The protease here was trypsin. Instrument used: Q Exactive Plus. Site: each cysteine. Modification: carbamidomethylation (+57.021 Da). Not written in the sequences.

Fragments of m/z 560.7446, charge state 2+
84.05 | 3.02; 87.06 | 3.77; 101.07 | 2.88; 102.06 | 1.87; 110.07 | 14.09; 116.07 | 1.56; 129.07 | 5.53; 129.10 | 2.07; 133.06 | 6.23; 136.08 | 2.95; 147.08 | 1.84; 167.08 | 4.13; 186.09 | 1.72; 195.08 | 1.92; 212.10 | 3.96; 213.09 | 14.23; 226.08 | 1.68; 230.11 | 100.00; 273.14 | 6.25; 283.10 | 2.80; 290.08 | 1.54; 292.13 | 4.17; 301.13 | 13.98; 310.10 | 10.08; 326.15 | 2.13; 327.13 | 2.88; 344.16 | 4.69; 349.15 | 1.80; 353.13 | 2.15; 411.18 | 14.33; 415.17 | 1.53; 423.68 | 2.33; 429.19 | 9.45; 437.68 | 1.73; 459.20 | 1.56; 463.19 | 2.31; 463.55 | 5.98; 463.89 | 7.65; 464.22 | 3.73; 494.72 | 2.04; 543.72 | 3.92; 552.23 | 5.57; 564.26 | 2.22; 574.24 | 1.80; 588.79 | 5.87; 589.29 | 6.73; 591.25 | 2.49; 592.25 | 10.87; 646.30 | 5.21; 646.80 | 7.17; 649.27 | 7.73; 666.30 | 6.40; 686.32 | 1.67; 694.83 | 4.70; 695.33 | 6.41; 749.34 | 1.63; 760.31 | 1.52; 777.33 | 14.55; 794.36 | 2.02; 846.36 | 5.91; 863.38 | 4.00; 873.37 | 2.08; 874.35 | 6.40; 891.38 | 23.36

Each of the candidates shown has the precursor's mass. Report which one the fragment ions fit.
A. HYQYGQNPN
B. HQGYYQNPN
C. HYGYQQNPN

A
Counting the matched b and y ions gives 10 for A, 7 for B and 8 for C.

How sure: 0.99
Peak labels: 230.11 (y2), 891.38 (b7), 777.33 (b6), 411.18 (b3-H2O), 213.09 (y2-NH3), 110.07 (Imm-H), 301.13 (b2), 592.25 (b4), 429.19 (b3), 649.27 (b5), 874.35 (b7-NH3), 273.14 (a2), 133.06 (y1), 552.23 (prec-NH3 2+), 344.16 (y3), 292.13 (YQ internal), 863.38 (a7), 212.10 (y2-H2O), 87.06 (Imm-N), 84.05 (Imm-Q-NH3), 136.08 (Imm-Y), 327.13 (y3-NH3), 101.07 (Imm-Q), 463.19 (YGQN internal), 564.26 (a4), 326.15 (y3-H2O), 873.37 (b7-H2O), 494.72 (b8 2+), 574.24 (b4-H2O), 349.15 (QYG internal), 437.68 (b7-NH3 2+), 186.09 (GQ internal), 749.34 (a6), 760.31 (b6-NH3)